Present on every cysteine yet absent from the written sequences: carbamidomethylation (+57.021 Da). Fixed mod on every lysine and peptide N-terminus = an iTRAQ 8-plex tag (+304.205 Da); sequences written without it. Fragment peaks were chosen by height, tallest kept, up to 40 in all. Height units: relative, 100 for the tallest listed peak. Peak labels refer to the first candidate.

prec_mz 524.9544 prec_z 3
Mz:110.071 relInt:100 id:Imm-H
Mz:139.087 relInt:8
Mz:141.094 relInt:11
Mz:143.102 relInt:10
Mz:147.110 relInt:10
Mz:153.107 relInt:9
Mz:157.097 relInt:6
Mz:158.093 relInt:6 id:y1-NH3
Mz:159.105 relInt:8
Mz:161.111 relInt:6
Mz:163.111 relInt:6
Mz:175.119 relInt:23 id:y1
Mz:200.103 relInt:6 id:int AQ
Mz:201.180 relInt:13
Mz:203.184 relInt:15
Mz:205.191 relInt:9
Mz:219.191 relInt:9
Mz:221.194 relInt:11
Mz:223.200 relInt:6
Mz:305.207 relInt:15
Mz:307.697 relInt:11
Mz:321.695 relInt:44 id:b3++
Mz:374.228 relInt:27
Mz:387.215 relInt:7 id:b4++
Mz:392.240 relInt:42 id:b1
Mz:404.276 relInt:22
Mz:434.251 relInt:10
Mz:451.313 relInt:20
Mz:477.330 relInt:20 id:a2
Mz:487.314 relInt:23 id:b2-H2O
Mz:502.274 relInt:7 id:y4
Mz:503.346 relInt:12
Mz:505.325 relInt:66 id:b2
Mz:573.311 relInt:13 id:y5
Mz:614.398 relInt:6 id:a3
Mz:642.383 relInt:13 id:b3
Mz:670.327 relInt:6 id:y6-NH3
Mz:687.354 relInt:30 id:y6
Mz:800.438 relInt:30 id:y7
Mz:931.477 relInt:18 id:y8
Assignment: SLHMLNAQAQR [99%]
Modifications: only the fixed ones
Calculated monoisotopic mass: 1571.8509 Da
Precursor mass error: -6.1 ppm
Intensity explained: 64%
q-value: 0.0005
Order not fixed by the main ion series: Q8-Q10

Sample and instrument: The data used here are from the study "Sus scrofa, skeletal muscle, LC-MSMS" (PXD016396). Taxonomy: Sus scrofa domesticus. Sample conditions: run type: fraction series; strain: Duroc x Landrace x Large White crossbred; material: longissimus dorsi skeletal muscle; multiplexed diets: control (1.31% lysine), lysine deficiency (0.83% lysine), lysine rescue, pooled reference; fraction: 10. The protease here was trypsin. The fragmentation method was HCD, and the measurements were made on Orbitrap Fusion.